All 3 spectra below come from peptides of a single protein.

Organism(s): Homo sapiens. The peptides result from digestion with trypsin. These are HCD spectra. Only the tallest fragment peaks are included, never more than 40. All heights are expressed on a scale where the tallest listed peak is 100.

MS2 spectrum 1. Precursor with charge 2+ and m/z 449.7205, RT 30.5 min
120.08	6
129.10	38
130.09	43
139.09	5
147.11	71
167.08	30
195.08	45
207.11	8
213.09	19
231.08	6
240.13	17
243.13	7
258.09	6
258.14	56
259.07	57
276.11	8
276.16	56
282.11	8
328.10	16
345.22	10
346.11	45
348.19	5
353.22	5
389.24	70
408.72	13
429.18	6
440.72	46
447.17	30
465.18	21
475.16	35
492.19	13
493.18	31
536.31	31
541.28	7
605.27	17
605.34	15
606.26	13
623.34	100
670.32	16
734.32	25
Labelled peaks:
623.34: y5+
147.11: y1+
389.24: y3+
259.07: b2-NH3+
276.16: y2+
258.14: y2-H2O+
440.72: prec-H2O++
346.11: b3-NH3+
130.09: y1-NH3+
129.10: y1-H2O+
536.31: y4+
493.18: b4-NH3+
734.32: b6-H2O+
605.27: b5-H2O+
606.26: b5-NH3+
492.19: b4-H2O+
243.13: internal LE
258.09: b2-H2O+
120.08: immonium F
348.19: internal SFL
First choice: QM[Oxidation]SFLEK
Estimated confidence: 0.99

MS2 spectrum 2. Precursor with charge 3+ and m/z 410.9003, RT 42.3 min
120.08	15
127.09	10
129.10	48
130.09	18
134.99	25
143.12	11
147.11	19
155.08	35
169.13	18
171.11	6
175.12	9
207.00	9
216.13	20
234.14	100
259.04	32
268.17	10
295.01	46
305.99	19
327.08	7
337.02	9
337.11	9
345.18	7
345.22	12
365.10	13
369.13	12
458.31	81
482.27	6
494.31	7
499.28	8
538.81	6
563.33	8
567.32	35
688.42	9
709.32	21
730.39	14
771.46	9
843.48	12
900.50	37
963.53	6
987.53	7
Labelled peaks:
234.14: y2+
129.10: y1-H2O+
567.32: y10++
155.08: b2+
216.13: y2-H2O+
147.11: y1+
130.09: y1-NH3+
268.17: b3+
127.09: a2+
499.28: b9++
345.18: y3-H2O+
482.27: y8++
538.81: y9++
963.53: y8+
First choice: PGLSMRLLESK
Estimated confidence: 0.99

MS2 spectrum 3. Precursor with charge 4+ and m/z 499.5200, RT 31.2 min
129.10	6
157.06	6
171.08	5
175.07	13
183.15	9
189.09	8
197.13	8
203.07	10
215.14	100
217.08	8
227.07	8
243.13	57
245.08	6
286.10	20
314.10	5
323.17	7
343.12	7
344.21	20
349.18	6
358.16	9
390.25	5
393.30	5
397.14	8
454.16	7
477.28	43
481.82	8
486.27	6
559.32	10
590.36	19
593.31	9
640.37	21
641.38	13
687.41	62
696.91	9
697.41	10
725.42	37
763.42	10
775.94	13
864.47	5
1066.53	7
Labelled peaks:
215.14: a2+
687.41: y6+
243.13: b2+
477.28: y4+
725.42: y14++
640.37: y12++
344.21: y6++
590.36: y5+
175.07: internal SS
775.94: y15++
203.07: internal DS
697.41: y13++ isotope
696.91: y13++
358.16: b3+
189.09: internal ST
227.07: internal ED-H2O
217.08: internal ED-CO
323.17: internal PGPA
245.08: internal ED
157.06: internal SS-H2O
129.10: y1-H2O+
171.08: internal ST-H2O
390.25: y3+
First choice: IEDSTGLNRPGPAPLSSRK
Estimated confidence: 0.99

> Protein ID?
Ribosome quality control complex subunit TCF25 (TCF25, Q9BQ70).

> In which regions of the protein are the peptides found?
IEDSTGLNRPGPAPLSSRK (157-175), PGLSMRLLESK (232-242), QMSFLEK (350-356).

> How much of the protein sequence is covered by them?
Sequence coverage: 37/676 residues, 5%.